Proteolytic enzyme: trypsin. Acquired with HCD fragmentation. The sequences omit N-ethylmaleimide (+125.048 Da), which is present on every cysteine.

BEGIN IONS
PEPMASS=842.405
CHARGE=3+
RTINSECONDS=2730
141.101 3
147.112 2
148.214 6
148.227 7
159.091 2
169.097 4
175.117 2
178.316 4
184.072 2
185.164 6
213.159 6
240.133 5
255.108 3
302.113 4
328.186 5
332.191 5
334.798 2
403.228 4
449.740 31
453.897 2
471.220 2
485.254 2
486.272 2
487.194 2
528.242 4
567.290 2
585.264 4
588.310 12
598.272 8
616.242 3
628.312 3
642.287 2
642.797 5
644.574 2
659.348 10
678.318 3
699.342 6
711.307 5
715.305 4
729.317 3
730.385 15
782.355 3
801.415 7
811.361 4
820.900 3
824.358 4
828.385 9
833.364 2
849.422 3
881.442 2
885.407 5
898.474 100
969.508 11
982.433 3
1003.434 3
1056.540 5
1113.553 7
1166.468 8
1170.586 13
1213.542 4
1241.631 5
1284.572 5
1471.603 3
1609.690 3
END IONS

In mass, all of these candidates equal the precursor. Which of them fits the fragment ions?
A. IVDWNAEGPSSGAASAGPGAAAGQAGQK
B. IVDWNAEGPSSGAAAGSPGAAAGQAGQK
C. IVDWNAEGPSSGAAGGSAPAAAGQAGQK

C, i.e. IVDWNAEGPSSGAAGGSAPAAAGQAGQK. Matched b and y ions per candidate: 19 for A, 19 for B and 25 for C.

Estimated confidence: very strong, 99%
Peak annotations:
141.10 int. AP-28
147.11 y1
159.09 Imm-W
169.10 int. AP
185.16 a2
213.16 b2
240.13 int. APA
302.11 int. DW
328.19 b3
332.19 y3
403.23 y4
449.74 y10^2
471.22 int. PSSGAA
485.25 y11^2
487.19 int. DWNA
588.31 y6
628.31 b5
659.35 y7
699.34 b6
730.39 y8
801.42 y9
811.36 b7-17
820.90 y20^2
828.39 b7
849.42 y21^2
881.44 y10-17
885.41 b8
898.47 y10
969.51 y11
1056.54 y12
1113.55 y13
1170.59 y14
1213.54 b12
1241.63 y15
1284.57 b13